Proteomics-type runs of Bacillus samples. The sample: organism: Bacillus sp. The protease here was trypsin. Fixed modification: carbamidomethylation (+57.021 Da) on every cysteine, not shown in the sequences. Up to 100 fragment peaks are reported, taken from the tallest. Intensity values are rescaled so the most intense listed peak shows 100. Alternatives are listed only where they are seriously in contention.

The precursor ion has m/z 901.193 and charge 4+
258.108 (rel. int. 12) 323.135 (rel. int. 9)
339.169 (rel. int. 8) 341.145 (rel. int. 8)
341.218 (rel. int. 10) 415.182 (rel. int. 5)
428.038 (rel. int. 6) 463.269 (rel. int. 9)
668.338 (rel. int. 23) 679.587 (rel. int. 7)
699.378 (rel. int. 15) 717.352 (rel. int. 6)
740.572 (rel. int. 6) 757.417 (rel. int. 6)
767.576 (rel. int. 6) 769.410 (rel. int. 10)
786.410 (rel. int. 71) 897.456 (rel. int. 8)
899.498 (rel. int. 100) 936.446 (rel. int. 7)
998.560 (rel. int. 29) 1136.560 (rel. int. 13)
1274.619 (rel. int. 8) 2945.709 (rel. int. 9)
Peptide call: EQTQEEFFHTFNTLHEESKQIVISSDRPPK [60%]; else another sequence or form [40%]
Fragment ions: b2 at 258.108; b3-18 at 341.145; y3 at 341.218; y6 at 699.378; y7 at 786.410; y8 at 899.498; y9 at 998.560